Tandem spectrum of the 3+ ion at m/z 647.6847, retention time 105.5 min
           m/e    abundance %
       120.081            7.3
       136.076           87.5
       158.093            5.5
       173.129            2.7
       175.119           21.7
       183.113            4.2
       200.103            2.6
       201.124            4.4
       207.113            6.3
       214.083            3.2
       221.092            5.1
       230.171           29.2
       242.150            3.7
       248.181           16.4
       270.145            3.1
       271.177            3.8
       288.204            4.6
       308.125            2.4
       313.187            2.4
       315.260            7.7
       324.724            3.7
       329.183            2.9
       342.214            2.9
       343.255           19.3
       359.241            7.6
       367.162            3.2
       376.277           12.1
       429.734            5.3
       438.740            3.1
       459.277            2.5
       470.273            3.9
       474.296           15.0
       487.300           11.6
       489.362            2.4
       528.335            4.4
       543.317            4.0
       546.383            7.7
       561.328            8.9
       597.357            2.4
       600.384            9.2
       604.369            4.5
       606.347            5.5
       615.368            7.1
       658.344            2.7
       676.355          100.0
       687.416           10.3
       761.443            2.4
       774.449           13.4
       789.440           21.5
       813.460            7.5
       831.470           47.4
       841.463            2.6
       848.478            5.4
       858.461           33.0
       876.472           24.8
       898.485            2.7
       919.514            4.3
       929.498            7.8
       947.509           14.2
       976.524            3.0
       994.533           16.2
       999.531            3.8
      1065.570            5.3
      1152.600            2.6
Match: [TMT6plex]-LMSDLSAYGSSIQALR
Probability: 0.99
Calculated monoisotopic mass: 1940.0240 Da
Explained intensity: 84%
Backbone bonds with an ion: 15 of 15
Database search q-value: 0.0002
From protein: Spectrin alpha chain, non-erythrocytic 1 (Sptan1, P16546)
Organism: Mus musculus
Observed mass: 1940.032 Da
Matched peaks:
| m/z | ion |
|---|---|
| 676.355 | b4 |
| 136.076 | imm(Y) |
| 831.470 | y8 |
| 858.461 | b6-H2O |
| 230.171 | cleaved tag |
| 876.472 | b6 |
| 175.119 | y1 |
| 789.440 | b5 |
| 343.255 | b1 |
| 994.533 | y9 |
| 474.296 | b2 |
| 947.509 | b7 |
| 774.449 | y7 |
| 487.300 | y4 |
| 687.416 | y6 |
| 600.384 | y5 |
| 561.328 | b3 |
| 929.498 | b7-H2O |
| 315.260 | a1 |
| 359.241 | y3 |
| 813.460 | y8-H2O |
| 158.093 | y1-NH3 |
| 848.478 | a6 |
| 1065.570 | y10 |
| 221.092 | internal YG |
| 288.204 | y2 |
| 201.124 | internal LS |
| 919.514 | a7 |
| 183.113 | internal LS-H2O |
| 543.317 | b3-H2O |
| 470.273 | y4-NH3 |
| 271.177 | y2-NH3 |
| 242.150 | internal IQ |
| 976.524 | y9-H2O |
| 329.183 | internal SIQ |
| 342.214 | y3-NH3 |
| 173.129 | internal LS-CO |
| 658.344 | b4-H2O |
| 200.103 | internal QA |
| 1152.600 | y11 |
| 308.125 | internal YGS |
| 761.443 | a5 |
| 313.187 | internal IQA |

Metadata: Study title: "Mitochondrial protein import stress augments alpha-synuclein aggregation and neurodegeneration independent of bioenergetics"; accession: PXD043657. Organism(s): Mus musculus. Experimental condition: material: spinal cord, Triton X-100 insoluble fraction; extract: 0.5% Triton X-100 insoluble fraction. The proteins were cleaved with trypsin. Mass spectrometer used: Orbitrap Fusion Lumos.